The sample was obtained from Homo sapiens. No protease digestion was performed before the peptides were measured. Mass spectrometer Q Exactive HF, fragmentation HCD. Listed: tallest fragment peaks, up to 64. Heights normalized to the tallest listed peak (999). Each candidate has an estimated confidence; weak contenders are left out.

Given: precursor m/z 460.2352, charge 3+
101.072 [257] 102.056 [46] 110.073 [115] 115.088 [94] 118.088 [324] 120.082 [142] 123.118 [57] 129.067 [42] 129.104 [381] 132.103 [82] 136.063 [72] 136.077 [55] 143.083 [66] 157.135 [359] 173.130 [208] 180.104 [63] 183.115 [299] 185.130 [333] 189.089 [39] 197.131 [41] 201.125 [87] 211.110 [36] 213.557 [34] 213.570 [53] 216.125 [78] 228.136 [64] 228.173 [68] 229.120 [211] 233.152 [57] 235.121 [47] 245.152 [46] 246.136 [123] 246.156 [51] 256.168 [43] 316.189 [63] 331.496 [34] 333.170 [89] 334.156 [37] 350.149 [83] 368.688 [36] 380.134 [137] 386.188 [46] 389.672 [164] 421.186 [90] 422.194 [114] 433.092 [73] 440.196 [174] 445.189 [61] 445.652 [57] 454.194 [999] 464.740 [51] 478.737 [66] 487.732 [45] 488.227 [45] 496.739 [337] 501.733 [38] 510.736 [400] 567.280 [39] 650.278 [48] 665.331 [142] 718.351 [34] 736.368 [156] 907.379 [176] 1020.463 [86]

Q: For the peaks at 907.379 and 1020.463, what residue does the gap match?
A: Spacing 113.084 -> leucine or isoleucine (L/I), residue mass 113.084.

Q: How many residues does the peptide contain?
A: Its length is 11 residues.

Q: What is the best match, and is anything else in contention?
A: LM[Oxidation]DHHQEILQV (prob. 99%)

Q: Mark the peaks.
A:
| m/z | ion |
|---|---|
| 454.194 | b7++ |
| 510.736 | b8++ |
| 118.088 | y1+ |
| 101.072 | immonium Q |
| 229.120 | y2-NH3+ |
| 907.379 | b7+ |
| 389.672 | b6++ |
| 110.073 | immonium H |
| 1020.463 | b8+ |
| 228.136 | y2-H2O+ |
| 445.189 | b7-H2O++ |
| 650.278 | b5+ |
| 102.056 | immonium E |
| 197.131 | b2-CH4SO+ |
| 567.280 | b9++ |
| 501.733 | b8-H2O++ |

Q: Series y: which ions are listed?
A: y1.

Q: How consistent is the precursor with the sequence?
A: By calculation the m/z is 460.2310, which means an error of +9.2 ppm.

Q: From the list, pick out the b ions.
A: b5, b6, b7, b8 and b9.

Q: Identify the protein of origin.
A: DEP domain-containing protein 1A (DEPDC1, Q5TB30), residues 675 to 685.